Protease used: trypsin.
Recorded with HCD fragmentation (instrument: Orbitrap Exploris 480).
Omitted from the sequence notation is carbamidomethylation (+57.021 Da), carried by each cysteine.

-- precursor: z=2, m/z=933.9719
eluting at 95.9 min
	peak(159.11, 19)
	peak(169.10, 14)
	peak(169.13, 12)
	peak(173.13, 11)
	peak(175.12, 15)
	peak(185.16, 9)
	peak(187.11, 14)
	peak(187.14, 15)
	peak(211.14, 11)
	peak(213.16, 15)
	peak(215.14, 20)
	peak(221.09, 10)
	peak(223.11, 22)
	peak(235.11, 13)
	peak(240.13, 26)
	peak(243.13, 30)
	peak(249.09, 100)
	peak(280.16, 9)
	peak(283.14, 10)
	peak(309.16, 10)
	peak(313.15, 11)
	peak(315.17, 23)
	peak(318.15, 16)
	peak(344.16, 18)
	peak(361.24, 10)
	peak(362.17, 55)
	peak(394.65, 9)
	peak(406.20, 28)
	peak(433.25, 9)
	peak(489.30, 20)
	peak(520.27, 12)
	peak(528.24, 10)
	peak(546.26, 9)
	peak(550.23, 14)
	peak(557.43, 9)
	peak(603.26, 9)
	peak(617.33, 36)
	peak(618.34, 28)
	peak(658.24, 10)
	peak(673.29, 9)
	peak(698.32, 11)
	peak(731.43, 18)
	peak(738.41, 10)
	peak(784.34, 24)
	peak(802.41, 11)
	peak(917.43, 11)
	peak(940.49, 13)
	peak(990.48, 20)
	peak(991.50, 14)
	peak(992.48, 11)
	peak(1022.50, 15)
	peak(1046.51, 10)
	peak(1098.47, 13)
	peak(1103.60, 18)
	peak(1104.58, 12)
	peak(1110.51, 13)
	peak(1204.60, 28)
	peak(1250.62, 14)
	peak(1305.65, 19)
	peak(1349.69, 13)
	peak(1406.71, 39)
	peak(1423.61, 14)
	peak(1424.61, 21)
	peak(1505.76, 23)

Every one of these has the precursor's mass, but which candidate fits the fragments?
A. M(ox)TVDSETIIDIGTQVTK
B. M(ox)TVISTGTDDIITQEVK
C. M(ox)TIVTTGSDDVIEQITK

The answer is C. Matched b and y ions stand at 1 for A, 2 for B and 10 for C.

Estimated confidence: 0.99
Peak annotations: b2 at 249.09; b3 at 362.17; y13 at 1406.71; y5 at 618.34; y11 at 1204.60; y14 at 1505.76; y4 at 489.30; y12 at 1305.65; b3-18 at 344.16; y6 at 731.43; a2 at 221.09; y3 at 361.24